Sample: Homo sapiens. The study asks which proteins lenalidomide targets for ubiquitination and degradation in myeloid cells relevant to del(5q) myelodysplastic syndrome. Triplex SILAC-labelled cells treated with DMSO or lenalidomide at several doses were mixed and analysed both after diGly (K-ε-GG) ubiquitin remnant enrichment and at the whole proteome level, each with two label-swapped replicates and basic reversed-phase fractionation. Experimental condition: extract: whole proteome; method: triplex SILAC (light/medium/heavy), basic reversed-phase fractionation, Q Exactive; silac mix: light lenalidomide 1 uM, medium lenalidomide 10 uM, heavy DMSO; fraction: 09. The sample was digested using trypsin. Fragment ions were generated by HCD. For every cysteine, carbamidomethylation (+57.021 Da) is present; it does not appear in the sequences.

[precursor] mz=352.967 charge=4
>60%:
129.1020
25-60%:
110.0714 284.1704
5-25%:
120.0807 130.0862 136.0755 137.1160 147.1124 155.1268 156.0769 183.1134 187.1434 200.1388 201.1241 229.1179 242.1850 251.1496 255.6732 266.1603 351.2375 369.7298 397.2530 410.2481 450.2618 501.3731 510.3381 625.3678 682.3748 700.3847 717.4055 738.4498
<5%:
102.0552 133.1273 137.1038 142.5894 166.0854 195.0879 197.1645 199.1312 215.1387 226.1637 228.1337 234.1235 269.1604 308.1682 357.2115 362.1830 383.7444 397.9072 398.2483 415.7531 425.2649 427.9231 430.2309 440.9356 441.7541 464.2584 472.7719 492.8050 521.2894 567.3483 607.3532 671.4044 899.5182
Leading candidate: AKETLKIDILHK (99%)
Modifications: none | Theoretical neutral mass: 1407.8449 Da | Matched intensity: 60% | Cleavages seen: 8 of 11 | Protein: Gamma-interferon-inducible protein 16 (IFI16, Q16666) | Organism: Homo sapiens | Neutral mass: 1407.839 Da | Residues whose order the peaks leave open: A1-K2, E3-T4, L5-K6
Peak annotations: E immonium = 102.0552, H immonium = 110.0714, y_1-H2O = 129.1020, y_1-NH3 = 130.0862, y_2^2 = 142.5894, y_1 = 147.1124, b_2-NH3 = 183.1134, y_3^2 = 199.1312, b_2 = 200.1388, y_4^2 = 255.6732, y_2-H2O = 266.1603, y_2 = 284.1704, int(KID) = 357.2115, y_6^2 = 369.7298, b_7-H2O^2 = 383.7444, y_3 = 397.2530, y_7-NH3^2 = 425.2649, b_4 = 430.2309, b_8-NH3^2 = 441.7541, b_8^2 = 450.2618, y_4 = 510.3381, y_5-H2O = 607.3532, y_5 = 625.3678, b_6 = 671.4044, y_6 = 738.4498, b_8 = 899.5182